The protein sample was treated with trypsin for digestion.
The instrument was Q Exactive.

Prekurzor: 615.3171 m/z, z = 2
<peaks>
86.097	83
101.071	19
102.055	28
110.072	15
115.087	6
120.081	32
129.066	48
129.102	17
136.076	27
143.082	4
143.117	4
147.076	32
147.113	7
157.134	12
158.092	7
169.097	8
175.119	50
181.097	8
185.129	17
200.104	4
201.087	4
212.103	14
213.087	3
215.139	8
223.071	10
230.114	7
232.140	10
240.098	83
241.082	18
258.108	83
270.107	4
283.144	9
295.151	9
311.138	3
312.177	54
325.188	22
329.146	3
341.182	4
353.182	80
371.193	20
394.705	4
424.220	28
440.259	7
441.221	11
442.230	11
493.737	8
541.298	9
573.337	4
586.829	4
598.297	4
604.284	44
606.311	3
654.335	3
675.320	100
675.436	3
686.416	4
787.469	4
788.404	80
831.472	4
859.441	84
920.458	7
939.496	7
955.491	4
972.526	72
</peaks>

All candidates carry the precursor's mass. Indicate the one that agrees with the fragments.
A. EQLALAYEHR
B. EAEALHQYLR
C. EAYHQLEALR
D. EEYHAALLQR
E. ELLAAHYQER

Chosen: A (EQLALAYEHR). Matched b and y ions: 12 for A, 2 for B, 2 for C, 1 for D and 1 for E.

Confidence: high
Ion assignments: 175.119: y_1; 312.177: y_2; 441.221: y_3; 604.284: y_4; 675.320: y_5; 788.404: y_6; 394.705: y_6++; 859.441: y_7; 972.526: y_8; 258.108: b_2; 371.193: b_3; 442.230: b_4; 158.092: y_1-NH3; 295.151: y_2-NH3; 955.491: y_8-NH3; 240.098: b_2-H2O; 241.082: b_2-NH3; 353.182: b_3-H2O; 424.220: b_4-H2O; 102.055: a_1; 230.114: a_2; 606.311: precursor-H2O++; 157.134: internal LA-CO; 185.129: internal LA; 86.097: Imm-L/I; 101.071: Imm-Q; 110.072: Imm-H; 136.076: Imm-Y